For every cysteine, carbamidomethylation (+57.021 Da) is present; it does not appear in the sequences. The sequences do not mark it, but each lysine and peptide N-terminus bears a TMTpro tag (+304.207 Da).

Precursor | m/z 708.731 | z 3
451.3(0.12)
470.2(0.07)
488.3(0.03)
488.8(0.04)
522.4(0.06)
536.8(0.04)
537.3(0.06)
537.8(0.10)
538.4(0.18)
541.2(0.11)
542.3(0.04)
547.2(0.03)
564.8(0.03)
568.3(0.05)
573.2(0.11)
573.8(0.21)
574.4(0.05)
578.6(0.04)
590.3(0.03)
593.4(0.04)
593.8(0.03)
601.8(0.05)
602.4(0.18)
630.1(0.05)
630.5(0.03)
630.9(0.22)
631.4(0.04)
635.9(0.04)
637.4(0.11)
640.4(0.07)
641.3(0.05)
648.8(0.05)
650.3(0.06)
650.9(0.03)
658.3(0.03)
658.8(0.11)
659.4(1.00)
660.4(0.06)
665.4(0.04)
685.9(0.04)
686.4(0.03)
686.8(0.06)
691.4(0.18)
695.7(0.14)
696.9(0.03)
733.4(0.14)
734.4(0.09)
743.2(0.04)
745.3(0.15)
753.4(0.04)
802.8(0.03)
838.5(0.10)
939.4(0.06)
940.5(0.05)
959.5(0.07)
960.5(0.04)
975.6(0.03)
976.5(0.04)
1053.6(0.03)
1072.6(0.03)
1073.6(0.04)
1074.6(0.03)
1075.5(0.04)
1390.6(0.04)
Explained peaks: y_5 (541.2) | y_6 +V (640.4) | y_7 +L (753.4) | y_9 +DA (939.4) | b_2 +EL (547.2) | b_3 +W (733.4) | b_5 +PE (959.5) | b_6 +L (1072.6) | b_8++ +ID (650.9) | b_9++ +A (686.4) | b_15++ (975.6) | y_5 M+1 (542.3) | y_9 M+1 (940.5) | b_5 M+1 (960.5)
Likeliest peptide: ELWPELIDALVAHTGR
ID confidence: highly likely
Lower-ranked matches: n/a
Modified residues: only the fixed ones
Elemental formula: C91[13C]7H155N23[15N]2O27
Theoretical neutral mass: 2123.1700 Da
Explained intensity: 15%
Cleavages seen: 10 of 15
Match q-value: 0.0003
Protein's organism: Streptomyces formicae
Precursor neutral mass: 2123.171 Da

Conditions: The sample derives from Streptomyces formicae. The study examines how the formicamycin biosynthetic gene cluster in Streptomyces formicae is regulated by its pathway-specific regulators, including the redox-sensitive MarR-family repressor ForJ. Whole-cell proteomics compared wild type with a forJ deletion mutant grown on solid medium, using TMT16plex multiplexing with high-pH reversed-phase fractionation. Recorded for this sample: material: whole-cell biomass; medium: SFM agar; time: 5 days growth. The digest was prepared with trypsin. Peptides were fragmented with CID and the spectra were recorded on Orbitrap Eclipse. Low-resolution MS/MS; allow 0.5 m/z on fragment masses.